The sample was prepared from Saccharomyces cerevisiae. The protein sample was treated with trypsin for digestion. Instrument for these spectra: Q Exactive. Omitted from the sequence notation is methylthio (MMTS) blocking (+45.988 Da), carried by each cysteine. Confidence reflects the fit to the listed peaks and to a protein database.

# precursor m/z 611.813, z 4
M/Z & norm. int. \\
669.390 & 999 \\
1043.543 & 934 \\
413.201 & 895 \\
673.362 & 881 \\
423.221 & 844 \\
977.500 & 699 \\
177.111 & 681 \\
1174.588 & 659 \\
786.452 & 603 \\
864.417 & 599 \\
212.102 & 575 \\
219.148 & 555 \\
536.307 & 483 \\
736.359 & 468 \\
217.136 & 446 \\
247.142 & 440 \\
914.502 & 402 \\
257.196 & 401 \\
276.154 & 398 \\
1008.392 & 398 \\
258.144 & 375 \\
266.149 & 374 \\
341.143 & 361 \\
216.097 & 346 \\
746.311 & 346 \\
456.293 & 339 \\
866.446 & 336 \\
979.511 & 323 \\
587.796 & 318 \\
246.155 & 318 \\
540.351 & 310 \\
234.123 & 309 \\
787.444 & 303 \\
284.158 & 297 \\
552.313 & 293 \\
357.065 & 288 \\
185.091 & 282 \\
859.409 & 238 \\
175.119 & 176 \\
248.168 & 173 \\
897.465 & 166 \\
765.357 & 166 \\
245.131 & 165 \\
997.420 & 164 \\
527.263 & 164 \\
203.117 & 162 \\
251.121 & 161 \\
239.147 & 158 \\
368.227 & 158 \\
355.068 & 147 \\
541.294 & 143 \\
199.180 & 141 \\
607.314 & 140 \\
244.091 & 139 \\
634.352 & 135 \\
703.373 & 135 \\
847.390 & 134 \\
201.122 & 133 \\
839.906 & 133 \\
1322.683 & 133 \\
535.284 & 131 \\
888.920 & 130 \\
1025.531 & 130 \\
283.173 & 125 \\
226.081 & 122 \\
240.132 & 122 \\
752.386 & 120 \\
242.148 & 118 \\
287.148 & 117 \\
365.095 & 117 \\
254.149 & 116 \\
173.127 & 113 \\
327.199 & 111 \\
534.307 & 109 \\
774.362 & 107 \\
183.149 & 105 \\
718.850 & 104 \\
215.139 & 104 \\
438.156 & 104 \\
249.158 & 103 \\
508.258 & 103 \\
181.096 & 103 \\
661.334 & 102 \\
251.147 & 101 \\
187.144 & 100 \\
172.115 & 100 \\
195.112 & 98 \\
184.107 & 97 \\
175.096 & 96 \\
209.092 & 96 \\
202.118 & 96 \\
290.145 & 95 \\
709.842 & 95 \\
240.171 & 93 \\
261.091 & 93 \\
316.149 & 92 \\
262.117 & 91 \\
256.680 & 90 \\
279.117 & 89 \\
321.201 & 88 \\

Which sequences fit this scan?
KKPSVEPNENFMEQLHLFEK (secure, 99%)

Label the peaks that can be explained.
240.171 is b2-17; 257.196 is b2; 258.144 is y2-18; 266.149 is int PSV-18; 276.154 is y2; 284.158 is int PSV; 316.149 is int SVE; 341.143 is int EPN; 413.201 is int PSVE; 423.221 is y3; 527.263 is int HLFE; 536.307 is y4; 540.351 is b5; 587.796 is y9^2; 607.314 is parent-18^4; 661.334 is y10^2; 669.390 is b6; 673.362 is y5; 709.842 is y11-17^2; 774.362 is y12-17^2; 786.452 is y6; 839.906 is y13^2; 897.465 is y7-17; 914.502 is y7; 1025.531 is y8-18; 1043.543 is y8; 1174.588 is y9